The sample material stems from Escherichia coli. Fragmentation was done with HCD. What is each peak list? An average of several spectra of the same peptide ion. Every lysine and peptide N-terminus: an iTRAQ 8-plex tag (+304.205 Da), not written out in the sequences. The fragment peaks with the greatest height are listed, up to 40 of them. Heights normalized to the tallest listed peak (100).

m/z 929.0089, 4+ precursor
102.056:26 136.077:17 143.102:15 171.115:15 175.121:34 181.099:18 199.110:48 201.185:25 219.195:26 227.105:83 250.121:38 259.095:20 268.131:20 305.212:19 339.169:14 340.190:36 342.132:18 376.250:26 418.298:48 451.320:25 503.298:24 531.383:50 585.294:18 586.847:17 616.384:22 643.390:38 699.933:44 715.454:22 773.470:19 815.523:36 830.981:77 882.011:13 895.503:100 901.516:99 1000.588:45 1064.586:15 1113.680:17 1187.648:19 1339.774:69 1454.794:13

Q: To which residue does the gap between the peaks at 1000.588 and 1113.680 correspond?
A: Measured gap 113.092 versus residue mass 113.084: a match to leucine or isoleucine (L/I).

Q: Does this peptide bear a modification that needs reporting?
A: Modifications to report: none.

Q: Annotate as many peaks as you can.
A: 175.121 -> y1+ +R; 503.298 -> y4+ +NTI; 616.384 -> y5+ +L; 715.454 -> y6+ +V; 901.516 -> y8+ +GE; 1000.588 -> y9+ +V; 1113.680 -> y10+ +L; 1339.774 -> y12+ +PE; 1454.794 -> y13+ +D; 376.250 -> b1+ +A; 586.847 -> b8++; 643.390 -> b9++ +I; 699.933 -> b10++ +L; 773.470 -> b11++ +F; 830.981 -> b12++ +D; 895.503 -> b13++ +E; 1187.648 -> b19++; 1064.586 -> b17-H2O++; 171.115 -> PT-CO internal; 181.099 -> PT-H2O internal; 199.110 -> PT internal; 227.105 -> PE internal; 340.190 -> PEL internal; 342.132 -> DEP internal; 585.294 -> PTSALD internal; 102.056 -> E immonium; 305.212 -> whole tag

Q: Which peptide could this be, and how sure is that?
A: ALAMRPEVILFDEPTSALDPELVGEVLNTIR - confident, 99%

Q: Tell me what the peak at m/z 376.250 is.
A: m/z 376.250: b1+, the first residue (A), charge 1+.

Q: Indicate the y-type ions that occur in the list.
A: y1, y4, y5, y6, y8, y9, y10, y12 and y13.

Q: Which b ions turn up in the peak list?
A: b1, b8, b9, b10, b11, b12, b13 and b19.